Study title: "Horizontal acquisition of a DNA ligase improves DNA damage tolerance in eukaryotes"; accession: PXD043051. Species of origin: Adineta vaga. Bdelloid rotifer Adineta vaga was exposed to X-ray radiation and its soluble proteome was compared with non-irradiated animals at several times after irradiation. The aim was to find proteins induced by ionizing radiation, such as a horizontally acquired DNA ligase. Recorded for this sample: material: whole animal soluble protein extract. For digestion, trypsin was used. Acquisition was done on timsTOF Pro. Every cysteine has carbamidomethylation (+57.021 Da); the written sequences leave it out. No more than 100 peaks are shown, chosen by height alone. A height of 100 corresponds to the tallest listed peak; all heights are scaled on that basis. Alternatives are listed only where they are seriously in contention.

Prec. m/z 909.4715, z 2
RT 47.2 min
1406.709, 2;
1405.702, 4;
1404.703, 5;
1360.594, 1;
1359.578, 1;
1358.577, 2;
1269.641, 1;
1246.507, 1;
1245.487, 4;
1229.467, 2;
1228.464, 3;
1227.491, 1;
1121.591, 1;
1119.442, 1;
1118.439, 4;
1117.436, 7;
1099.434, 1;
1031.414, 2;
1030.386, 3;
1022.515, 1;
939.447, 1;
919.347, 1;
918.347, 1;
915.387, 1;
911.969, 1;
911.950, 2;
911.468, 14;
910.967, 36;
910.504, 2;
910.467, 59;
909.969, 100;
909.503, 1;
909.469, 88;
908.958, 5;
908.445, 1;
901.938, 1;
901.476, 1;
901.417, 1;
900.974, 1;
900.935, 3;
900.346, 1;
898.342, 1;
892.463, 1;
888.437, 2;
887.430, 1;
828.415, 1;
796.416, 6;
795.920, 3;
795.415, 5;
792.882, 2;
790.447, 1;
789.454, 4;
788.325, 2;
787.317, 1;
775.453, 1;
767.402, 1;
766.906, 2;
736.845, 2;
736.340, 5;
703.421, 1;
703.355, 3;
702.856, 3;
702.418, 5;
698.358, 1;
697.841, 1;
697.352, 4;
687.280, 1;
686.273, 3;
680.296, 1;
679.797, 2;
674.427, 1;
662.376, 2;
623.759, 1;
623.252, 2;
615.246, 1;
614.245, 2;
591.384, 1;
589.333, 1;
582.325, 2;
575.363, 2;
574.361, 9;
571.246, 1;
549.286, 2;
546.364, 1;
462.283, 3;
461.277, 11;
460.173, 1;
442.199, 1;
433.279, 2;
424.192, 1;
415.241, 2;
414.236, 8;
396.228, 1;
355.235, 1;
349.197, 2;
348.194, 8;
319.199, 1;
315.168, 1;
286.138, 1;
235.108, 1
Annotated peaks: y3 319.199 | y5 549.286 | y6 662.376 | y7 775.453 | y9 1022.515 | y10 1121.591 | y13 1404.703 | y13++ 702.856 | y14++ 766.906 | y15++ 795.415 | b3 286.138 | b4 414.236 | b6 582.325 | b7 697.352 | b8 796.416 | b12 1269.641 | b4-H2O 396.228 | precursor-NH3++ 900.974 | precursor++ 909.469 | int EGK 315.168 | b4 isotope 415.241 | b7 isotope 698.358 | y13++ isotope 703.355 | y14++ isotope 767.402 | y15++ isotope 795.920 | precursor-NH3++ isotope 901.476 | precursor++ isotope 909.969 | precursor++ 2nd isotope 910.467 | precursor++ 3rd isotope 910.967 | y13 isotope 1405.702 | y13 2nd isotope 1406.709
Possible sequences:
* VEGKPADVSCLLTETAK 99%
Matched intensity: 69% | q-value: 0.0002 | Order not fixed by the main ion series: V1-E2, P5-A6, S9-C10, T13-E14, T15-K17